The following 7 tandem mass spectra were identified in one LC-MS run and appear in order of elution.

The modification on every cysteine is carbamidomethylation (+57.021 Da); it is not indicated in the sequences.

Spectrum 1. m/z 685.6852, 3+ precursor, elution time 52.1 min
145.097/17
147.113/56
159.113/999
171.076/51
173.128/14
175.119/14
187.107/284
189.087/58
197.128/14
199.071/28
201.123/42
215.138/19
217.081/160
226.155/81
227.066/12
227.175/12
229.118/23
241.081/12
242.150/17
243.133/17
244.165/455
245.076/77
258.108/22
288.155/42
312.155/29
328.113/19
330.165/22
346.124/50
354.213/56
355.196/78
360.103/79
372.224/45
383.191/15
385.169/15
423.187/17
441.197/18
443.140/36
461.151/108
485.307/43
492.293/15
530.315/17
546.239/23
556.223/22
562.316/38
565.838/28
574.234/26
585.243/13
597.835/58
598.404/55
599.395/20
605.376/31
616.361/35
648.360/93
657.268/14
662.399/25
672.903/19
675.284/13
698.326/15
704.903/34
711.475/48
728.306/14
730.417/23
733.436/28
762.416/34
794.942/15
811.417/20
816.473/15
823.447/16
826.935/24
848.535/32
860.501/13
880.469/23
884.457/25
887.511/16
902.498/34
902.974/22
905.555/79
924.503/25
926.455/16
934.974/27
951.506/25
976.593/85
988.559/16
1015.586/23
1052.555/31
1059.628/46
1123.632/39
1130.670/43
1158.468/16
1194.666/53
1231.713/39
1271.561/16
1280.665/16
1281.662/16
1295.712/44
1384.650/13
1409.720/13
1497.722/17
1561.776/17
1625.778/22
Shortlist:
#1 SVTDEDLTAM[Oxidation]AGHILLQPK, 99%
Bond coverage: 16 of 18; Residues whose order the peaks leave open: S1-V2
Peak identities: y1 at 147.113 | a2 at 159.113 | VT-CO internal at 173.128 | b2 at 187.107 | TD-CO internal at 189.087 | LT-H2O internal at 197.128 | TD-H2O internal at 199.071 | VT internal at 201.123 | LT internal at 215.138 | TD internal at 217.081 | y2-H2O at 226.155 | DE-H2O internal at 227.066 | IL internal at 227.175 | DL internal at 229.118 | LQ internal at 242.150 | y2 at 244.165 | DE internal at 245.076 | b3 at 288.155 | DLT-H2O internal at 312.155 | TDE-H2O internal at 328.113 | DLT internal at 330.165 | TDE internal at 346.124 | y3-H2O at 354.213 | y3-NH3 at 355.196 | DED internal at 360.103 | y3 at 372.224 | b4-H2O at 385.169 | TDED internal at 461.151 | y4 at 485.307 | y10-CH4SO²⁺ at 530.315 | y10²⁺ at 562.316 | y11-CH4SO²⁺ at 565.838 | y11²⁺ at 597.835 | y12-CH4SO²⁺ at 616.361 | y12²⁺ at 648.360 | y13-CH4SO²⁺ at 672.903 | y13²⁺ at 704.903 | y6 at 711.475 | y14-CH4SO²⁺ at 730.417 | y14²⁺ at 762.416 | y15-CH4SO²⁺ at 794.942 | y15²⁺ at 826.935 | y7 at 848.535 | y16²⁺ at 884.457 | y17-CH4SO²⁺ at 902.974 | y8 at 905.555 | y17-NH3²⁺ at 926.455 | y17²⁺ at 934.974 | y9 at 976.593 | y10-CH4SO at 1059.628 | y10 at 1123.632 | y11-CH4SO at 1130.670 | y11 at 1194.666 | y12-CH4SO at 1231.713 | y12 at 1295.712

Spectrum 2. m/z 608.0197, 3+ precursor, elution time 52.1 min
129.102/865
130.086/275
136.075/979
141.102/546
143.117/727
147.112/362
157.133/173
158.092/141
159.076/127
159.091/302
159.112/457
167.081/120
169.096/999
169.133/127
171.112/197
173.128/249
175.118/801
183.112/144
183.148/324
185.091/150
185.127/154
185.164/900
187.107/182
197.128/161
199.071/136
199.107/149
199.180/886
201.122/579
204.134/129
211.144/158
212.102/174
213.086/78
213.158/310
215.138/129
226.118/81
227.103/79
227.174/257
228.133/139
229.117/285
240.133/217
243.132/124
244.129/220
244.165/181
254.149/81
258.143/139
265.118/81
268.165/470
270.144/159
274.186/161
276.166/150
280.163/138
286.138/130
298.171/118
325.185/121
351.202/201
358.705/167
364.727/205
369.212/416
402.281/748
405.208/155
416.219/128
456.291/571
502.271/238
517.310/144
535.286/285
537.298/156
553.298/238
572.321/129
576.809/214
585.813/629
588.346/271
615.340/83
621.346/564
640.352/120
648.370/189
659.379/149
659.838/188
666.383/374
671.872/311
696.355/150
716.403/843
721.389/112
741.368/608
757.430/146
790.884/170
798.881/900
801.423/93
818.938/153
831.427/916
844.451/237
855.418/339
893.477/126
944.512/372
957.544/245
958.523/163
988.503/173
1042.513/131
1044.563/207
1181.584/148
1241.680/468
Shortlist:
#1 VLPAVTPSLLDGAADVRK, 99%
Bond coverage: 11 of 17; Residues whose order the peaks leave open: V1-L2, P3-V5, P7-L9, V16-R17
Peak identities: y1-H2O at 129.102 | y1-NH3 at 130.086 | y1 at 147.112 | a2 at 185.164 | b2 at 213.158 | PAV internal at 268.165 | TPS internal at 286.138 | y7²⁺ at 358.705 | PAVT internal at 369.212 | y3 at 402.281 | y8²⁺ at 416.219 | y4 at 517.310 | y16³⁺ at 537.298 | PAVTPS internal at 553.298 | y5 at 588.346 | y12²⁺ at 621.346 | y6 at 659.379 | y13²⁺ at 671.872 | y7 at 716.403 | y8 at 831.427 | y9 at 944.512 | y12 at 1241.680

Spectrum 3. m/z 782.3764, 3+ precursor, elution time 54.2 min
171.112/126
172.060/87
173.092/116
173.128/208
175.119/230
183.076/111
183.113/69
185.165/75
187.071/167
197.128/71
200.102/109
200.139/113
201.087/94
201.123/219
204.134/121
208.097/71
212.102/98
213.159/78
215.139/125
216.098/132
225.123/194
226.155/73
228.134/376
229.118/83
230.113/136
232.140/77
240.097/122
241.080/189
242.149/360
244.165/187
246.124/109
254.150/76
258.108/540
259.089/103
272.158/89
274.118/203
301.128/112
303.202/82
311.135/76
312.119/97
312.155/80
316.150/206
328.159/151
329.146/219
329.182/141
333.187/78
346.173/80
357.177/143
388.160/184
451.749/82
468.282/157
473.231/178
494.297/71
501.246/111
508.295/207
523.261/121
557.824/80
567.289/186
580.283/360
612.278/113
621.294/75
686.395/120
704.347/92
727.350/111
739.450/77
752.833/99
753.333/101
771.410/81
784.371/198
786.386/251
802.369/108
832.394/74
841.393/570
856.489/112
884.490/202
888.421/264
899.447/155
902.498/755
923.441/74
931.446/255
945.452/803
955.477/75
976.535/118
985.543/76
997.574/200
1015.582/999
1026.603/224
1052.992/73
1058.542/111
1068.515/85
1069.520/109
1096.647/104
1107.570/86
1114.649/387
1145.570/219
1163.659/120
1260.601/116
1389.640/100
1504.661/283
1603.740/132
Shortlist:
#1 IQSWNLVDEDSIGPSHSFTGR, 99%
Bond coverage: 15 of 20; Residues whose order the peaks leave open: I1-Q2, W4-L6, P14-S15, S17-F18
Peak identities: y1 at 175.119 | b2-NH3 at 225.123 | y2 at 232.140 | b2 at 242.149 | b3-NH3 at 312.155 | DSI internal at 316.150 | b3 at 329.182 | y3 at 333.187 | SWN internal at 388.160 | y9²⁺ at 473.231 | SWNL internal at 501.246 | y5 at 567.289 | b5-NH3 at 612.278 | y6 at 704.347 | y14²⁺ at 752.833 | y14²⁺ 13C at 753.333 | y15²⁺ at 802.369 | y8 at 888.421 | y9 at 945.452 | y10 at 1058.542 | y11 at 1145.570 | y12 at 1260.601 | y13 at 1389.640 | y14 at 1504.661 | y15 at 1603.740

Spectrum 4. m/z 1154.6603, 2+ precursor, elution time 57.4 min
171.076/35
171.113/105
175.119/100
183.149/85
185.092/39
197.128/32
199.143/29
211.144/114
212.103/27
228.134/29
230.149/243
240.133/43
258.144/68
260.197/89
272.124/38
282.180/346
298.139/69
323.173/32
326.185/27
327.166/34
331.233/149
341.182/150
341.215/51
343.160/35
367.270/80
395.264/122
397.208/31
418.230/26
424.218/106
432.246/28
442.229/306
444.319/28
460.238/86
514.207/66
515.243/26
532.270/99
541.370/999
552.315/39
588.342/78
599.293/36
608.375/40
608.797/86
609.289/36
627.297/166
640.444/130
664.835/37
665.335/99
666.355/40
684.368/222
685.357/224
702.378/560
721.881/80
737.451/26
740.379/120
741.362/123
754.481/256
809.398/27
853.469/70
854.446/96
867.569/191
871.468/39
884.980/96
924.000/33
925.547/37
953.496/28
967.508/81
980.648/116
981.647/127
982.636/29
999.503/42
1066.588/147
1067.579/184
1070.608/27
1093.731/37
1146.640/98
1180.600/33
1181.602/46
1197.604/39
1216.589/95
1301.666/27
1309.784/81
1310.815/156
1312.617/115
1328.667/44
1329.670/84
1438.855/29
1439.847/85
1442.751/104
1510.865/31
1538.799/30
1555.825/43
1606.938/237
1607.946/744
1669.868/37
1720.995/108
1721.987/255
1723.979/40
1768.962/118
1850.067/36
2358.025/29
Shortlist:
#1 AVSTTKNPAESEIIINVPLAIK, 99%
Bond coverage: 16 of 21; Residues whose order the peaks leave open: A1-V2, P8-A9, S11-E12, I21-K22
Peak identities: b2 at 171.113 | PL-CO internal at 183.149 | VP internal at 197.128 | PL internal at 211.144 | NP internal at 212.103 | IN internal at 228.134 | a3 at 230.149 | b3-H2O at 240.133 | b3 at 258.144 | y2 at 260.197 | PLA internal at 282.180 | PAE internal at 298.139 | y3 at 331.233 | b4-H2O at 341.182 | IIN internal at 341.215 | PLAI internal at 395.264 | STTK internal at 418.230 | a5 at 432.246 | b5-H2O at 442.229 | y4 at 444.319 | b5 at 460.238 | y5 at 541.370 | b6 at 588.342 | b12-H2O²⁺ at 599.293 | PAESEI internal at 627.297 | y6 at 640.444 | b13²⁺ at 664.835 | b7-H2O at 684.368 | b7-NH3 at 685.357 | b7 at 702.378 | y7-NH3 at 737.451 | y7 at 754.481 | y8 at 867.569 | b18-H2O²⁺ at 924.000 | y9 at 980.648 | y9 13C at 981.647 | b10 at 999.503 | y10 at 1093.731 | b13 at 1328.667 | y13 at 1438.855 | y15 at 1606.938 | y16 at 1720.995

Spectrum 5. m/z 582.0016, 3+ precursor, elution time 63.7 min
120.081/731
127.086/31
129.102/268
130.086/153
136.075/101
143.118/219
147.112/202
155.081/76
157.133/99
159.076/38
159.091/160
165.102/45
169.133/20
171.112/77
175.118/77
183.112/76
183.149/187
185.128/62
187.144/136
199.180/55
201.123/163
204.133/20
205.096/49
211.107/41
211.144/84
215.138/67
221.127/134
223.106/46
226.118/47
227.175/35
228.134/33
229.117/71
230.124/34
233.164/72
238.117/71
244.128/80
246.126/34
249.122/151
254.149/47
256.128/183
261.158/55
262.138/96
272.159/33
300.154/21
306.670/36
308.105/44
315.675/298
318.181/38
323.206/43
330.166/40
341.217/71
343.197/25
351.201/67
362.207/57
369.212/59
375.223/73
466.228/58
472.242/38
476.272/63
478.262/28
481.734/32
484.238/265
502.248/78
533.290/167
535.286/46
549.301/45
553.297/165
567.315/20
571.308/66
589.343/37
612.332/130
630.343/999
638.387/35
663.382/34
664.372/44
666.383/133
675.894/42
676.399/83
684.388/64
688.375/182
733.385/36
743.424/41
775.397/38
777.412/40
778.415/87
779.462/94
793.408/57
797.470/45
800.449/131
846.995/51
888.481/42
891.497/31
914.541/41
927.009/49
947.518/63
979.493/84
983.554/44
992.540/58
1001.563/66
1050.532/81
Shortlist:
#1 EVDKVILFGLPGTLDK, 99%
Bond coverage: 13 of 15; Residues whose order the peaks leave open: E1-V2, D3-K4
Peak identities: immonium F at 120.081 | PG-CO internal at 127.086 | y1-H2O at 129.102 | y1-NH3 at 130.086 | GL-CO internal at 143.118 | y1 at 147.112 | PG internal at 155.081 | GT internal at 159.076 | GL internal at 171.112 | LP-CO internal at 183.149 | TL-CO internal at 187.144 | IL-CO internal at 199.180 | a2 at 201.123 | FG internal at 205.096 | b2-H2O at 211.107 | LP internal at 211.144 | TL internal at 215.138 | IL internal at 227.175 | b2 at 229.117 | y4-NH3²⁺ at 230.124 | LF-CO internal at 233.164 | PGT-H2O internal at 238.117 | y2-H2O at 244.128 | GTL-H2O internal at 254.149 | PGT internal at 256.128 | LF internal at 261.158 | y2 at 262.138 | GTL internal at 272.159 | y6-H2O²⁺ at 306.670 | y6²⁺ at 315.675 | LFG internal at 318.181 | TLD internal at 330.166 | VDK internal at 343.197 | LPGT internal at 369.212 | y3 at 375.223 | b4 at 472.242 | y4 at 476.272 | PGTLD internal at 484.238 | y5 at 533.290 | b5-H2O at 553.297 | b5 at 571.308 | y6-H2O at 612.332 | y6 at 630.343 | b6-H2O at 666.383 | b6 at 684.388 | y7 at 743.424 | b7-H2O at 779.462 | b7 at 797.470 | y8 at 800.449 | y9 at 947.518 | b9-H2O at 983.554 | b9 at 1001.563

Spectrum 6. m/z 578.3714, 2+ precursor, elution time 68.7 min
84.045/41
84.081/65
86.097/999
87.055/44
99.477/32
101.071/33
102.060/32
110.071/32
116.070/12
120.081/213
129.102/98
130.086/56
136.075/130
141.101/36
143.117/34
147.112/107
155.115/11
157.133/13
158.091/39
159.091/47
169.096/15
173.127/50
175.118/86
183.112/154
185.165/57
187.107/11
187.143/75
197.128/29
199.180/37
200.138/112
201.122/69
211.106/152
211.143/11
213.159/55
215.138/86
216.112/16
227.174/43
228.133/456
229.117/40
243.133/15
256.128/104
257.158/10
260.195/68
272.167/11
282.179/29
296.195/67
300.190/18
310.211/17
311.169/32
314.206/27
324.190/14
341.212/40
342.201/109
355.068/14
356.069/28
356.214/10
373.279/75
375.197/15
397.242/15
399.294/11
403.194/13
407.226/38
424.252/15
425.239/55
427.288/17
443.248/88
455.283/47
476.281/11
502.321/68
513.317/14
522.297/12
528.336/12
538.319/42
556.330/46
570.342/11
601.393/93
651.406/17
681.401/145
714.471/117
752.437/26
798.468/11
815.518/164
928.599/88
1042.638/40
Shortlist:
#1 LNLTLVEILK, 99%
Bond coverage: 9 of 9; Residues whose order the peaks leave open: none
Peak identities: immonium E-H2O at 84.045 | immonium K-NH3 at 84.081 | immonium L/I at 86.097 | immonium N at 87.055 | y1-H2O at 129.102 | y1-NH3 at 130.086 | y1 at 147.112 | LV-CO internal at 185.165 | LT-CO internal at 187.143 | LT-H2O internal at 197.128 | IL-CO internal at 199.180 | a2 at 200.138 | VE-CO internal at 201.122 | b2-NH3 at 211.106 | LV internal at 213.159 | LT internal at 215.138 | IL internal at 227.174 | b2 at 228.133 | VE internal at 229.117 | EI internal at 243.133 | y2 at 260.195 | TLV-H2O internal at 296.195 | TLV internal at 314.206 | b3-NH3 at 324.190 | b3 at 341.212 | LVE internal at 342.201 | EIL internal at 356.214 | y3 at 373.279 | b4-H2O at 424.252 | b4-NH3 at 425.239 | LTLV internal at 427.288 | TLVE internal at 443.248 | LVEI internal at 455.283 | y4 at 502.321 | y9-NH3²⁺ at 513.317 | b5-NH3 at 538.319 | y5 at 601.393 | y6 at 714.471 | y7 at 815.518 | y8 at 928.599 | y9 at 1042.638

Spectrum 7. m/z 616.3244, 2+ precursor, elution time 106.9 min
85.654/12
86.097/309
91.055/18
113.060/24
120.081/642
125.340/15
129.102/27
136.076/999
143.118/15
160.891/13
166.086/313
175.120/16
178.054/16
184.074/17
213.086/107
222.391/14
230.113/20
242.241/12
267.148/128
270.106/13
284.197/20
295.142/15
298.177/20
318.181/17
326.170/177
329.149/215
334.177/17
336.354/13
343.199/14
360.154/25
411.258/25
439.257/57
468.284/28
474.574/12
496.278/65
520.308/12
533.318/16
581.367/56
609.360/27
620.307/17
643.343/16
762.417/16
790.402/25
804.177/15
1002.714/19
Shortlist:
#1 FFPDLLGLYF, 98%
Bond coverage: 5 of 9; Residues whose order the peaks leave open: P3-L5, L6-G7
Peak identities: immonium L/I at 86.097 | immonium F at 120.081 | immonium Y at 136.076 | y1 at 166.086 | PD internal at 213.086 | a2 at 267.148 | LLG internal at 284.197 | b2 at 295.142 | PDL internal at 326.170 | y2 at 329.149 | GLY internal at 334.177 | FPD internal at 360.154 | PDLL internal at 439.257 | PDLLG internal at 496.278 | PDLLGL internal at 609.360 | b5 at 620.307 | a7 at 762.417 | b7 at 790.402

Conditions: Organism(s): Phaeodactylum tricornutum. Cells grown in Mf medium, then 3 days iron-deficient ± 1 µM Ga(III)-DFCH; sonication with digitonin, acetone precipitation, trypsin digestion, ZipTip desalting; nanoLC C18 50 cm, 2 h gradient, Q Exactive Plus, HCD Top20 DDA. The peptides come from proteins digested with trypsin. MS used: Q Exactive Plus.